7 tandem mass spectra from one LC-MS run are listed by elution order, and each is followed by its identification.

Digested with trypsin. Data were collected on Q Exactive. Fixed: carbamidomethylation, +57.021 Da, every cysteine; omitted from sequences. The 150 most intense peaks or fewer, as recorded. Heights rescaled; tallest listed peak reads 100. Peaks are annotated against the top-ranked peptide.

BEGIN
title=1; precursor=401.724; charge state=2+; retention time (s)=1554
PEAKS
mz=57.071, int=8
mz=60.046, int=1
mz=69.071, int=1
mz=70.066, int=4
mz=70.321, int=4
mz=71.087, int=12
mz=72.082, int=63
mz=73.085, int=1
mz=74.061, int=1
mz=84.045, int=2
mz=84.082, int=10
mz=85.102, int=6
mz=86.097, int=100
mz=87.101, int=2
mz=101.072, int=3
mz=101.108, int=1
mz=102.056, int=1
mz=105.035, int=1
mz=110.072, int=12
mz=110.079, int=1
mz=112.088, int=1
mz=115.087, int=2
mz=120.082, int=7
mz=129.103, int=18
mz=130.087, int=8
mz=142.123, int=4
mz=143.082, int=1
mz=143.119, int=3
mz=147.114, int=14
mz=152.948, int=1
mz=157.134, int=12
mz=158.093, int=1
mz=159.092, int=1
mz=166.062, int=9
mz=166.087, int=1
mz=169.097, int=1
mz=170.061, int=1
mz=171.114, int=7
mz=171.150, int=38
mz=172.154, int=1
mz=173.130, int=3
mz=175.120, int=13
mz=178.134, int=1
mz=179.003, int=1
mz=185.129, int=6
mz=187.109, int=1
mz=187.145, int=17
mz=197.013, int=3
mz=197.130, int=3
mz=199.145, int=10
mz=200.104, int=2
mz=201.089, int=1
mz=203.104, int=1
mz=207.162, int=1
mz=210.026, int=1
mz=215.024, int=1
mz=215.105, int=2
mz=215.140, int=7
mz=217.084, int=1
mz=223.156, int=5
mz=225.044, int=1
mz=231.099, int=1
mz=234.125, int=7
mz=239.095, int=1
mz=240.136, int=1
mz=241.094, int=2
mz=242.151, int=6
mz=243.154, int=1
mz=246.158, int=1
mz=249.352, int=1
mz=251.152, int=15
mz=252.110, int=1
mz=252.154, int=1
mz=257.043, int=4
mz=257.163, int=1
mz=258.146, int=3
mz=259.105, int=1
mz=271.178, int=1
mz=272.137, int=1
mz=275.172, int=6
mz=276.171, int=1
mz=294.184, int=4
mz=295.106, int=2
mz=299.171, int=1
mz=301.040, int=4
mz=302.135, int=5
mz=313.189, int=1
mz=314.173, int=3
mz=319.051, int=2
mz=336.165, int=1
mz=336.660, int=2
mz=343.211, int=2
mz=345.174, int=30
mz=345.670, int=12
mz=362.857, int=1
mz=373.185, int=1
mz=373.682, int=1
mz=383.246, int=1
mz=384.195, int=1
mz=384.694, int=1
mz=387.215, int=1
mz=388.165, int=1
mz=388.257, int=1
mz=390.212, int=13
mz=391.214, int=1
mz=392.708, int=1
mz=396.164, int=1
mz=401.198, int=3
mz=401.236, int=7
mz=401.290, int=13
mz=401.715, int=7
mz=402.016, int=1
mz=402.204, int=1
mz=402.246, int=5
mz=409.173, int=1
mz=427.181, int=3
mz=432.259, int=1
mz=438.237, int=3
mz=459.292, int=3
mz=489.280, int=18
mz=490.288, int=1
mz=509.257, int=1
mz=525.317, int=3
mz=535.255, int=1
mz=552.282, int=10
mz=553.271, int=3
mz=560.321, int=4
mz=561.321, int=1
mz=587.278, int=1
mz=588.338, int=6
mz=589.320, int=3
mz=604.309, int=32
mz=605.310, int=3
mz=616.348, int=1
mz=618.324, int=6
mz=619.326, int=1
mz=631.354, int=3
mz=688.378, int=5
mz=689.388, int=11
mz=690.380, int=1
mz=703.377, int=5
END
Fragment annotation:
ion	m/z
V immonium	72.08
V immonium 13C	73.09
T immonium	74.06
R-NH3 immonium	112.09
y1-NH3	158.09
a2	171.15
a2 13C	172.15
y1	175.12
b2	199.15
y2-NH3	272.14
b3	314.17
y3-NH3	373.19
y3	390.21
y3 13C	391.21
y4	489.28
y4 13C	490.29
y5-NH3	587.28
y5	604.31
y5 13C	605.31
y6	703.38
Interpretation: VVDVTNR
Certainty: 0.95
Bonds covered: 5 of 6; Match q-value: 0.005; Precursor neutral mass: 801.433 Da
Likely also present: LGAAVGASR [z=2] - b2 171.11, b3 242.15, b4 313.19, y6 560.32, y7 631.35, y8 688.38

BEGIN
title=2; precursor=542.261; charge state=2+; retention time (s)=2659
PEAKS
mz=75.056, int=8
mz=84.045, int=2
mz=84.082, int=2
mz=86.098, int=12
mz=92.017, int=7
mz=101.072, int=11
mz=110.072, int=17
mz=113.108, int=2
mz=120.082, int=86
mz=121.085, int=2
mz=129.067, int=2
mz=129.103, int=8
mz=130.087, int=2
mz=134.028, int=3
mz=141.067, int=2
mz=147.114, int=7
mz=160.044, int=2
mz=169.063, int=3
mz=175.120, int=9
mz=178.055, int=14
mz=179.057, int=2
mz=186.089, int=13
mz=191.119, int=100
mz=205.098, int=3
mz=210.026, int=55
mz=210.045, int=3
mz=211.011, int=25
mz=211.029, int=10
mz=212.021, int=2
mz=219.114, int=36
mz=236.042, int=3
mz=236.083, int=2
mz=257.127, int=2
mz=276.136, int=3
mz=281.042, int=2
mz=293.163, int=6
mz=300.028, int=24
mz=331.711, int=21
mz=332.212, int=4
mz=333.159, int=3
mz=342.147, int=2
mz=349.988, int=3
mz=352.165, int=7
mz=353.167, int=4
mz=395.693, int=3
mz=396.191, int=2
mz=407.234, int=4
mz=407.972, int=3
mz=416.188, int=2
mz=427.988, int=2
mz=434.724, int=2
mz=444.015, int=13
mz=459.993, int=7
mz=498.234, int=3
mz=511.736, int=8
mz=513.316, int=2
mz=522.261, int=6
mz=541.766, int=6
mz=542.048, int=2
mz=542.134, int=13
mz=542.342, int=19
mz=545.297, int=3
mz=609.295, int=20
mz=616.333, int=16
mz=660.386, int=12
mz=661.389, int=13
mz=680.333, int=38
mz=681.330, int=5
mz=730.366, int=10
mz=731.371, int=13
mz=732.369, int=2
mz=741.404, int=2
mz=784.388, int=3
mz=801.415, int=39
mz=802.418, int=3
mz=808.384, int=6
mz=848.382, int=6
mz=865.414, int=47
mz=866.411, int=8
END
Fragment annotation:
ion	m/z
Q-NH3 immonium	84.05
K-NH3 immonium	84.08
L/I immonium	86.10
Q immonium	101.07
F immonium	120.08
F immonium 13C	121.09
y1-H2O	129.10
y1-NH3	130.09
y1	147.11
GQ internal	186.09
a2	191.12
FG internal	205.10
b2	219.11
GQA internal	257.13
b3	276.14
FGQ internal	333.16
y7-H2O++	395.69
y7-H2O++ 13C	396.19
y3	407.23
y9-NH3++	498.23
y4	522.26
y5-CH4SO	545.30
y5	609.30
y6-CH4SO	616.33
y6	680.33
y6 13C	681.33
y8-CH4SO	801.42
y8-CH4SO 13C	802.42
y8-NH3	848.38
y8	865.41
y8 13C	866.41
Interpretation: AFGQASDM[Oxidation]IK
Certainty: 0.99
Bonds covered: 7 of 9; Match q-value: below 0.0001; Precursor neutral mass: 1082.507 Da

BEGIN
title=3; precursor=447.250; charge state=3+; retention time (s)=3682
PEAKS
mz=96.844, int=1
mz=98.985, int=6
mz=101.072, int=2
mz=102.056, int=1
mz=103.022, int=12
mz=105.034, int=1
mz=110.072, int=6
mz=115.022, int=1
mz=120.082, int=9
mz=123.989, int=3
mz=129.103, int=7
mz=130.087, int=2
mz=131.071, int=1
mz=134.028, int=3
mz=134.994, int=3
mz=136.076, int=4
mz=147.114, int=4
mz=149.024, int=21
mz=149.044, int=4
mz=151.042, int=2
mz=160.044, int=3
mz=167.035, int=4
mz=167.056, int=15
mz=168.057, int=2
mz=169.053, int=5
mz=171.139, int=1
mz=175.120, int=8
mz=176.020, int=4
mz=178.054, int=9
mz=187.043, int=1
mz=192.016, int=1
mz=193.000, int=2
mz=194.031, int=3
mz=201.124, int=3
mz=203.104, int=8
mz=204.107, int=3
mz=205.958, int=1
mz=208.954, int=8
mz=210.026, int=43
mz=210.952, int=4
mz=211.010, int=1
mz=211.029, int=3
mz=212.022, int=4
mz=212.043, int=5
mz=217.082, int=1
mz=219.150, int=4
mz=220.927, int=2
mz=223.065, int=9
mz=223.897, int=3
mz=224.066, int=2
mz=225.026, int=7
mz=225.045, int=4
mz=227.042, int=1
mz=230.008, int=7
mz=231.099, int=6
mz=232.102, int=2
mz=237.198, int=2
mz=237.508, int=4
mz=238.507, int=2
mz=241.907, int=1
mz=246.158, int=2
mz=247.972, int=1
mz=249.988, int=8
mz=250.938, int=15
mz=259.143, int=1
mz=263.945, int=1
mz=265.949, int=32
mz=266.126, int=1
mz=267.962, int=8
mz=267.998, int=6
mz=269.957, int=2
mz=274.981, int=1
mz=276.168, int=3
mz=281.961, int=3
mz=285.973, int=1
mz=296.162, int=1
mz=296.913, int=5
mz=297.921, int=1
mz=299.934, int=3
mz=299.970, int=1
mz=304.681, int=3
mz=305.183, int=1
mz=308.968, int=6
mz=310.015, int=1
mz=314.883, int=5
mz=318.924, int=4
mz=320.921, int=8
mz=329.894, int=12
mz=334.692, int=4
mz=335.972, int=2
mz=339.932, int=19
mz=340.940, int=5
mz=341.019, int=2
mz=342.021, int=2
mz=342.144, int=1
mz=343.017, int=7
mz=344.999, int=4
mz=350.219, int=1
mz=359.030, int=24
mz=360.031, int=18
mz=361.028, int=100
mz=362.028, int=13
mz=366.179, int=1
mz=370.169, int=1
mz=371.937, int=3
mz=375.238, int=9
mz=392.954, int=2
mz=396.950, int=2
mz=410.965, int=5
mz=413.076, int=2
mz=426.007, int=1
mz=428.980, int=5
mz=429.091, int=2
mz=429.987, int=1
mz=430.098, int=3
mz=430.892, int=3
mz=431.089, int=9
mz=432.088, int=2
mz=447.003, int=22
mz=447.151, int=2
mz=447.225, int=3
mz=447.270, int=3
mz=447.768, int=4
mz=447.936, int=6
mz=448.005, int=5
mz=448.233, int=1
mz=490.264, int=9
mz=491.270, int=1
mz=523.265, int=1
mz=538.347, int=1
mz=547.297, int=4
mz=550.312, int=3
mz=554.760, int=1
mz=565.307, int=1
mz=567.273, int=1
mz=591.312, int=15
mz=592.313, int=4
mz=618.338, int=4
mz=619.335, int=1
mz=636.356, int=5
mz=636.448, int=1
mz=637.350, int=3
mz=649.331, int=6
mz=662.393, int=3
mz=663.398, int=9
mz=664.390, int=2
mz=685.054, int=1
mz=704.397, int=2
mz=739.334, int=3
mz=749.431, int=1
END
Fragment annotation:
ion	m/z
Q immonium	101.07
H immonium	110.07
y1	175.12
y2-NH3	259.14
y2	276.17
y5++	296.16
b3	350.22
y3	375.24
y4	490.26
y4 13C	491.27
b5-H2O	547.30
b5	565.31
y5	591.31
y5 13C	592.31
b6-H2O	618.34
b6	636.36
y6	704.40
b7	749.43
Interpretation: LVHQSAITDVTR
Certainty: 0.90
Bonds covered: 8 of 11; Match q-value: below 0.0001; Precursor neutral mass: 1338.728 Da

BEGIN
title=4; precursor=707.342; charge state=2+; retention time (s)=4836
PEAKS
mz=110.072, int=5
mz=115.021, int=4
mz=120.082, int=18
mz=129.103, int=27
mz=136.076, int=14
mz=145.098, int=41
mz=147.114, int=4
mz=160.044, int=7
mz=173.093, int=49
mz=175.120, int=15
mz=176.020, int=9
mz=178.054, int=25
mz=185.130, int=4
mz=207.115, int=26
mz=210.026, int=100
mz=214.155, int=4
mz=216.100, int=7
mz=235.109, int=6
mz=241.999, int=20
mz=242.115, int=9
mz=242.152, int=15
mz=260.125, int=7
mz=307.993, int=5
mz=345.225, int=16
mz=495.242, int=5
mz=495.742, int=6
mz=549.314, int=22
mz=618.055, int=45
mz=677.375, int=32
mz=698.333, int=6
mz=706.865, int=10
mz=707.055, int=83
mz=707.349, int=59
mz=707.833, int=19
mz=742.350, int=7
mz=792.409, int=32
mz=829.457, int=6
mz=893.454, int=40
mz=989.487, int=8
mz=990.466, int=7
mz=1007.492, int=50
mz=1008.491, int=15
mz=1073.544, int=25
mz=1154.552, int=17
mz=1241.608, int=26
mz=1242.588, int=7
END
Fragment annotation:
ion	m/z
F immonium	120.08
a2	145.10
b2	173.09
y1	175.12
SF-CO internal	207.12
NT internal	216.10
SF internal	235.11
b3-H2O	242.12
b3	260.13
y3	345.23
y9-H2O++	495.24
y9-NH3++	495.74
y5	549.31
y6	677.38
prec-H2O++	698.33
y7	792.41
y8	893.45
y9-H2O	989.49
y9-NH3	990.47
y9	1007.49
y9 13C	1008.49
y10	1154.55
y11	1241.61
Interpretation: TASFNTDQGFGLR
Certainty: 0.99
Bonds covered: 9 of 12; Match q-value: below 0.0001; Precursor neutral mass: 1412.669 Da

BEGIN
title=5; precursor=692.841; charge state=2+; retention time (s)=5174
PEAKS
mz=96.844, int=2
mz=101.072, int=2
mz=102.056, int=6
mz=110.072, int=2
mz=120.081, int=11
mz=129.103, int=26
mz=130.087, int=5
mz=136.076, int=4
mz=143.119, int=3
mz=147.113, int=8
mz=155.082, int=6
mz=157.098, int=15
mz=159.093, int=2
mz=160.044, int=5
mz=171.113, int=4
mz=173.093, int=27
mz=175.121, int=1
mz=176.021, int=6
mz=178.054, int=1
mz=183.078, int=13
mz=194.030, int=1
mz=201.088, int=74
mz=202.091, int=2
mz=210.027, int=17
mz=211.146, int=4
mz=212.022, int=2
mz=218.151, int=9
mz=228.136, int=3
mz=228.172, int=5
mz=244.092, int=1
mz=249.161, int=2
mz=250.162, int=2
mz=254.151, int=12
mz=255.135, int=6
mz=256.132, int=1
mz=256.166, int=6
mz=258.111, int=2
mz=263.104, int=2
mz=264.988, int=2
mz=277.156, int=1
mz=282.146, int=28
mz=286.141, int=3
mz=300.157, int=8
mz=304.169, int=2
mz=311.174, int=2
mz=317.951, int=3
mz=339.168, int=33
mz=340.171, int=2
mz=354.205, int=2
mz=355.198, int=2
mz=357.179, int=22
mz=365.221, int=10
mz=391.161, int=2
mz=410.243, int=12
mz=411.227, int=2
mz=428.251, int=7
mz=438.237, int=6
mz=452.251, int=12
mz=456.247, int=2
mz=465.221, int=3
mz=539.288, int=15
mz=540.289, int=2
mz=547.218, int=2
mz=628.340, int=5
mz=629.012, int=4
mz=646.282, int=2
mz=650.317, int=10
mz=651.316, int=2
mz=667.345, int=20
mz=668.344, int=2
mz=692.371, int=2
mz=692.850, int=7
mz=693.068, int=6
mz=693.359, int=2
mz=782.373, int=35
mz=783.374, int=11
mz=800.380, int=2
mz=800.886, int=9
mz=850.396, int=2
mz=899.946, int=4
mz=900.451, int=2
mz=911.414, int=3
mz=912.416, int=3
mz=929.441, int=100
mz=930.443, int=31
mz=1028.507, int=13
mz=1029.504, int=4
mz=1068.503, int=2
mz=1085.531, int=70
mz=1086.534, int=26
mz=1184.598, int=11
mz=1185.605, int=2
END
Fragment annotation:
ion	m/z
Q immonium	101.07
a1	102.06
F immonium	120.08
y1-H2O	129.10
y1-NH3	130.09
AV-CO internal	143.12
y1	147.11
VG internal	157.10
AV internal	171.11
a2	173.09
b2-H2O	183.08
b2	201.09
b2 13C	202.09
y2	218.15
AVG internal	228.14
DQ internal	244.09
VGV internal	256.17
FD internal	263.10
b3-H2O	282.15
b3	300.16
GVF internal	304.17
b4-H2O	339.17
b4-H2O 13C	340.17
b4	357.18
y3	365.22
FDQ internal	391.16
a5	428.25
b5-H2O	438.24
y4	452.25
b5	456.25
y8++	465.22
y5	539.29
y5 13C	540.29
y6-NH3	650.32
y6-NH3 13C	651.32
y6	667.35
y6 13C	668.34
y7	782.37
y7 13C	783.37
y8-NH3	912.42
y8	929.44
y8 13C	930.44
y9	1028.51
y9 13C	1029.50
y10-NH3	1068.50
y10	1085.53
y10 13C	1086.53
y11	1184.60
y11 13C	1185.61
Interpretation: EAVGVFDQSSFAK
Certainty: 0.99
Bonds covered: 11 of 12; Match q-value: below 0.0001; Precursor neutral mass: 1383.667 Da

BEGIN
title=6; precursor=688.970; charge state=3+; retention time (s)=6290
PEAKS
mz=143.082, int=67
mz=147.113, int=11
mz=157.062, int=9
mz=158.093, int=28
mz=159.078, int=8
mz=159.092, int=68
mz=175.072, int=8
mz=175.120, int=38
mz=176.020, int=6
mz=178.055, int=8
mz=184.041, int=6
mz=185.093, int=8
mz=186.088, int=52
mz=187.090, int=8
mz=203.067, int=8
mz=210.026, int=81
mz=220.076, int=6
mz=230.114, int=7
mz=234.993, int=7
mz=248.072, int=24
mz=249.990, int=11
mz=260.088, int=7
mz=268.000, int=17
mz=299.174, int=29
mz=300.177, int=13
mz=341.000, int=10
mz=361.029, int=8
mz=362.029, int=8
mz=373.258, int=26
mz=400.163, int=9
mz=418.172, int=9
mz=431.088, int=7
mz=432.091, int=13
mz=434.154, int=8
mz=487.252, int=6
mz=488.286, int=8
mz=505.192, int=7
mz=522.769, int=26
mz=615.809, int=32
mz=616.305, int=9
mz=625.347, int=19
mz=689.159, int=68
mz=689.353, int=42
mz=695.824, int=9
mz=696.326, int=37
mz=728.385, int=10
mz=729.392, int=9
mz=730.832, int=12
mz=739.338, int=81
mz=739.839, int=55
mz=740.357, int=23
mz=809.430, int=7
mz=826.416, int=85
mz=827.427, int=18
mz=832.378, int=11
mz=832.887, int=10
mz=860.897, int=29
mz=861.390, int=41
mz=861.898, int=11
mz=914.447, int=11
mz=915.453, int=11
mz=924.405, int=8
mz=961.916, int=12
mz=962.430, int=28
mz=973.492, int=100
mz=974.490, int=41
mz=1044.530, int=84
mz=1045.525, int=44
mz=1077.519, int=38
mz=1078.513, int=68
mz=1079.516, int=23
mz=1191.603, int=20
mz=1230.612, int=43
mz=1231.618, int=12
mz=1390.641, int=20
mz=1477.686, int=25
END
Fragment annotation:
ion	m/z
b2	143.08
y1-NH3	158.09
AS internal	159.08
W immonium	159.09
SD-CO internal	175.07
y1	175.12
SD internal	203.07
SC-CO internal	220.08
b3	230.11
SC internal	248.07
SDG internal	260.09
y3	373.26
WSC internal	434.15
y8++	487.25
y4	488.29
SCWA internal	505.19
y9++	522.77
y10++	615.81
y10++ 13C	616.31
y5	625.35
y11++	695.82
y12-NH3++	730.83
y12++	739.34
y12++ 13C	739.84
y7	826.42
y13++	832.38
y13++ 13C	832.89
y14++	860.90
y16++	961.92
y8	973.49
y8 13C	974.49
y9	1044.53
y9 13C	1045.53
y10	1230.61
y10 13C	1231.62
y11	1390.64
y12	1477.69
Interpretation: AASDGWSCWAFSNHDVVR
Certainty: 0.99
Bonds covered: 14 of 17; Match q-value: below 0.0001; Precursor neutral mass: 2063.888 Da

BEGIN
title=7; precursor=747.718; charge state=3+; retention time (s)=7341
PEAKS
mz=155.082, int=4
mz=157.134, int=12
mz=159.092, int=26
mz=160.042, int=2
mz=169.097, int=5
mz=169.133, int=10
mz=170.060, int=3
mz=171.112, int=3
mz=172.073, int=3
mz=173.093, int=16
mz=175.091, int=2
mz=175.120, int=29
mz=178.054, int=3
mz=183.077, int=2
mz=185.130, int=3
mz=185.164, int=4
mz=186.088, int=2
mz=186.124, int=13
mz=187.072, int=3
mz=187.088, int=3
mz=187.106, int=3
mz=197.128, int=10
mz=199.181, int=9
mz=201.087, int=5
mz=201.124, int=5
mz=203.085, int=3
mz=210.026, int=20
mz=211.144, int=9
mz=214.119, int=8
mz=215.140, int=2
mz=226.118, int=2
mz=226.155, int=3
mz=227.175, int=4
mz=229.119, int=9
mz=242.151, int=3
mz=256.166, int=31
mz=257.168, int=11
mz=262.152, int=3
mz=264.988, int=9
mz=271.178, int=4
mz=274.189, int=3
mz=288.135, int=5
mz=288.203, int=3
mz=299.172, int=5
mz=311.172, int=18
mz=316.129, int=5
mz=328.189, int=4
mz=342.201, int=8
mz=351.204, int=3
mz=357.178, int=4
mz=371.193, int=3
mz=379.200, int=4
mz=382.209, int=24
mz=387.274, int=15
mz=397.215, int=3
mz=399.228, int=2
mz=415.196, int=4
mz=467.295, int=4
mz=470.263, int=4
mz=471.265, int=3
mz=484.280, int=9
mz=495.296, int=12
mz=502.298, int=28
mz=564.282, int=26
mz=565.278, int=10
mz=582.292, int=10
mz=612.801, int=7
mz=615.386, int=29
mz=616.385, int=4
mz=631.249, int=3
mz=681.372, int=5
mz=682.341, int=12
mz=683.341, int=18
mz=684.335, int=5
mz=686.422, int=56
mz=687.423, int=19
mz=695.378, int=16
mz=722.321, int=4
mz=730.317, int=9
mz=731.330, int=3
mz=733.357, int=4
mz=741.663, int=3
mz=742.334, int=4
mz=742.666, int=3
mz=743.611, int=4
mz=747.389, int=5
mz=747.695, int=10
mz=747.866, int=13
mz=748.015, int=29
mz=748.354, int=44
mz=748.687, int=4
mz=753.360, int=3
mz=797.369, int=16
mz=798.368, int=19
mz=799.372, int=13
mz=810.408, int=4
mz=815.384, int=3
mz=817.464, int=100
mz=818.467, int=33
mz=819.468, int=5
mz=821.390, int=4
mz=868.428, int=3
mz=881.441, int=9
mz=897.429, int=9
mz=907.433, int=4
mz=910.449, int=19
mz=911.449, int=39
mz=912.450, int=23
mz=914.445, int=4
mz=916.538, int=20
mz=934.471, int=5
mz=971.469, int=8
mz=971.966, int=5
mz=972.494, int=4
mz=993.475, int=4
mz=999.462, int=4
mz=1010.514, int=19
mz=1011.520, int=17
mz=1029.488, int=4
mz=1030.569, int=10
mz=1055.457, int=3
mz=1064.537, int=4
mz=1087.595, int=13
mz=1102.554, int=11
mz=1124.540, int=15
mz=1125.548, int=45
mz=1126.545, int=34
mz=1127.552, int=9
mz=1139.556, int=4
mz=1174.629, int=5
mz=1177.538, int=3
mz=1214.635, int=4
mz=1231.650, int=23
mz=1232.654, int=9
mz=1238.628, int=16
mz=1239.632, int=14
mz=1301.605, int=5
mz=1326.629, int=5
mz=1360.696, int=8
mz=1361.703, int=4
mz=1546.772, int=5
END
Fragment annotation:
ion	m/z
AI-CO internal	157.13
W immonium	159.09
AP internal	169.10
PV-CO internal	169.13
GN internal	172.07
a2	173.09
MA-CO internal	175.09
y1	175.12
b2-H2O	183.08
AI internal	185.13
NA internal	186.09
VN-CO internal	186.12
EG internal	187.07
PV internal	197.13
b2	201.09
LD-CO internal	201.12
MA internal	203.09
VN internal	214.12
LD internal	229.12
y2-NH3	271.18
WE-CO internal	288.14
y2	288.20
NAI internal	299.17
PVN internal	311.17
WE internal	316.13
LDV internal	328.19
b4-H2O	379.20
APVN internal	382.21
y3	387.27
b4	397.22
ALDV internal	399.23
PVNAI internal	495.30
y4	502.30
b6-H2O	564.28
b6	582.29
y5	615.39
y5 13C	616.39
PVNAIW internal	681.37
y6	686.42
y6 13C	687.42
b7	695.38
y7	817.46
y7 13C	818.47
y7 13C2	819.47
b8	881.44
y17-NH3++	914.45
y8	916.54
y18++	972.49
b9-NH3	993.48
b9	1010.51
b9 13C	1011.52
y9	1030.57
y10	1087.60
y11	1174.63
y12-NH3	1214.64
y12	1231.65
y12 13C	1232.65
y13	1360.70
y13 13C	1361.70
y14	1546.77
Interpretation: EAPVNAIWEGSGNVMALDVLR
Certainty: 0.99
Bonds covered: 18 of 20; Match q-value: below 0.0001; Precursor neutral mass: 2240.132 Da